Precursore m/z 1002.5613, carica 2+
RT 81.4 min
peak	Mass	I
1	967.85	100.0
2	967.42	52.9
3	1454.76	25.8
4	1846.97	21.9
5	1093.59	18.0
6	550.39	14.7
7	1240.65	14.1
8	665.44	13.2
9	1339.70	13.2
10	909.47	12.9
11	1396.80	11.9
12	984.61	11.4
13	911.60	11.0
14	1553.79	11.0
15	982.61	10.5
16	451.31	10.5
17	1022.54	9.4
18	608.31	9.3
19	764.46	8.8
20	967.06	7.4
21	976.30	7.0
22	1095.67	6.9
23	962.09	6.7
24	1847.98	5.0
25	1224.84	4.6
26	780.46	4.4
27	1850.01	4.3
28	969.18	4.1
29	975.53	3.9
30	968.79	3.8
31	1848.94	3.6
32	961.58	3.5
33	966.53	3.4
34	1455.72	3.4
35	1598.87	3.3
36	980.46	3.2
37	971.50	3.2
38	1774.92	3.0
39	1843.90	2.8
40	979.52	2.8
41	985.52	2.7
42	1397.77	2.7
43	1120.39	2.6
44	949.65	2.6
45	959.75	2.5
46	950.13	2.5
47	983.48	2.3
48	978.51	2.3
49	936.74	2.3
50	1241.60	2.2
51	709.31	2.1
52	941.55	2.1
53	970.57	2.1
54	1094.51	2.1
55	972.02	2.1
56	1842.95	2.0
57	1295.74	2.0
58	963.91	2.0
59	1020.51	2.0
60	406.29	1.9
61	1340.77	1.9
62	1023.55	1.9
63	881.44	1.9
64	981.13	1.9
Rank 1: (tmtpro)-TSDTAELAFVDVK(tmtpro) [0.99]
Mods: a TMTpro tag on the N-terminus and a TMTpro tag on K13 | Elemental formula: C77[13C]14H148N16[15N]4O29 | Mass error: +0.4 ppm | Explained intensity: 45% | Residues the ladder does not order: S2-D3
Identified fragments:
b11	1454.76
b8	1093.59
y2	550.39
b9	1240.65
y3	665.44
b10	1339.70
b6	909.47
y10	1396.80
y5	911.60
b12	1553.79
y6	982.61
y1	451.31
b7	1022.54
b3	608.31
y4	764.46
y7	1095.67
y8	1224.84
b5	780.46
b11 isotope	1455.72
y12	1598.87
y10 isotope	1397.77
y6 isotope	983.48
b9 isotope	1241.60
b4	709.31
b8 isotope	1094.51
y9	1295.74
b1	406.29
b10 isotope	1340.77
b7 isotope	1023.55
a6	881.44

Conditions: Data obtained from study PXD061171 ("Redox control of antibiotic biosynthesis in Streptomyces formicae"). Derived from Streptomyces formicae. Experimental condition: material: whole-cell biomass; medium: SFM agar; time: 5 days growth. Protease: trypsin. Peptides were fragmented with CID and the spectra were recorded on Orbitrap Eclipse. Fragment tolerance: 0.5 m/z.